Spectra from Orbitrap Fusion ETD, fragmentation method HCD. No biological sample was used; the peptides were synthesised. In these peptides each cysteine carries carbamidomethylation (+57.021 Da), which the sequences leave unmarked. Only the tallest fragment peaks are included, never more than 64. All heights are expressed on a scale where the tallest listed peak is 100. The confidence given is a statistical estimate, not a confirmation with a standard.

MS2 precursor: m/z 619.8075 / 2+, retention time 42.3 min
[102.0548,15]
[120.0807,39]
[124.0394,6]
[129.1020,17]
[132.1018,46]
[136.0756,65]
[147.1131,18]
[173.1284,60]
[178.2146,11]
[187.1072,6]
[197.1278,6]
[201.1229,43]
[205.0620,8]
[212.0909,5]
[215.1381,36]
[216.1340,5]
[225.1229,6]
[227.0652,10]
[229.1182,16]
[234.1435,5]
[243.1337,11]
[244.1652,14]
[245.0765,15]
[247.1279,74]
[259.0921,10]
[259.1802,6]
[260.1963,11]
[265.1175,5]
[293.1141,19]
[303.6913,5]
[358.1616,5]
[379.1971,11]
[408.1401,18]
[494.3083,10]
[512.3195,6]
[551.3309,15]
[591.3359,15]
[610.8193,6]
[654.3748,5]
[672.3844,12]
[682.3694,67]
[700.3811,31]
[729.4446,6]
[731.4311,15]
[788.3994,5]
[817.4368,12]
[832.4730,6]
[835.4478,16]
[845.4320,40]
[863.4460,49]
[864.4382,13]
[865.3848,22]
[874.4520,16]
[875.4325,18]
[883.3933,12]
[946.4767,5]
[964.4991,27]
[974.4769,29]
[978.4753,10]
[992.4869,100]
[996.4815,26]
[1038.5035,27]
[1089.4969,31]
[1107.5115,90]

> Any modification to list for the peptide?
No, nothing to report.

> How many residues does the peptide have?
The peptide has 10 residues.

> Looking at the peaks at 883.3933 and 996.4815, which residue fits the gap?
Peak-to-peak difference 113.0882; matches leucine or isoleucine (L/I), residue mass 113.0841.

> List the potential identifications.
* ELLRGMYEDL | 99%

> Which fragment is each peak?
mz,ion
992.4869,b8
1107.5115,b9
247.1279,y2
682.3694,b6-H2O
136.0756,Y immonium
863.4460,b7
132.1018,y1
845.4320,b7-H2O
215.1381,a2
1089.4969,b9-H2O
700.3811,b6
974.4769,b8-H2O
964.4991,a8
996.4815,y8
865.3848,y7-H2O
293.1141,int(YE)
408.1401,int(YED)
835.4478,a7
229.1182,y2-H2O
102.0548,a1
551.3309,b5-H2O
245.0765,int(ED)
864.4382,b7 13C
883.3933,y7
672.3844,a6
243.1337,b2
227.0652,int(ED-H2O)
494.3083,b4-H2O
978.4753,y8-H2O
512.3195,b4
225.1229,b2-H2O
265.1175,int(YE-CO)
358.1616,y3-H2O

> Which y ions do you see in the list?
y1, y2, y7 and y8.

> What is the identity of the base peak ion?
It is b8 at m/z 992.4869: the first 8 residues (ELLRGMYE), charge 1+.